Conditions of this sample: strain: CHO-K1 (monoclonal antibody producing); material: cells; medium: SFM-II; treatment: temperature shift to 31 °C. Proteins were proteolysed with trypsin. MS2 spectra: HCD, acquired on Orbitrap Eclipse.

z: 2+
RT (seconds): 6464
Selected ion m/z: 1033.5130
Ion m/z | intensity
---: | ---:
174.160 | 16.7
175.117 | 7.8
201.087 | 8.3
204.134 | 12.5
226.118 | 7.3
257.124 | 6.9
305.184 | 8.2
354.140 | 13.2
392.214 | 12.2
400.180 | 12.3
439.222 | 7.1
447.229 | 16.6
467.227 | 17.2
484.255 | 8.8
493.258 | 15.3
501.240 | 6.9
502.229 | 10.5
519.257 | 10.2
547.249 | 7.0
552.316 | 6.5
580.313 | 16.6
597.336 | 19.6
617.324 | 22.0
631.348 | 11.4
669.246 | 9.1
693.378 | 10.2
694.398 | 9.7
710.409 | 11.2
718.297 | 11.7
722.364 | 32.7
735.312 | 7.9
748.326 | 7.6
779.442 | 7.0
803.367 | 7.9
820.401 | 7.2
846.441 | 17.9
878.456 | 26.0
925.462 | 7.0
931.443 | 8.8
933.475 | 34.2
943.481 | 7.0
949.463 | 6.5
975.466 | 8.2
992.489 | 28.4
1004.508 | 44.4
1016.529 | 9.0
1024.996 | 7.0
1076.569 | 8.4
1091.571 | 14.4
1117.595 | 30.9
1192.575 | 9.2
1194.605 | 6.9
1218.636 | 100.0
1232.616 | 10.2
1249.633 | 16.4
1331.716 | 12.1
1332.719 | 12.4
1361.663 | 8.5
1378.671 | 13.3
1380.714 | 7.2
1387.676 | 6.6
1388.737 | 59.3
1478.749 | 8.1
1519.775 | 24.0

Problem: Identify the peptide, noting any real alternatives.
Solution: LGNDFMGITLASSQAISNAR
Certainty: 0.99

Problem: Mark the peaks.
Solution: 1218.636 (y12), 1388.737 (y14), 1004.508 (y10), 933.475 (y9), 1117.595 (y11), 1519.775 (y15), 846.441 (y8), 447.229 (y4), 1332.719 (y13+i), 400.180 (b4), 1331.716 (y13), 718.297 (b7-NH3), 631.348 (y6), 519.257 (a5), 931.443 (b9-H2O), 735.312 (b7), 175.117 (y1), 547.249 (b5), 1024.996 (prec-NH3²⁺)

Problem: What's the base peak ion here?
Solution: mz=1218.636; ion=y12; description=the last 12 residues (TLASSQAISNAR), charge 1+

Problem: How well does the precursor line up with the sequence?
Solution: The expected m/z is 1033.5204, making the error -7.2 ppm.

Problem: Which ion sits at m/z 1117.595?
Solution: m/z 1117.595 is assigned as y11, that is, the last 11 residues (LASSQAISNAR), charge 1+.

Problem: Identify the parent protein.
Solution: Glyoxalase domain-containing protein 4 (Glod4, G3HTG9), residues 82 to 101.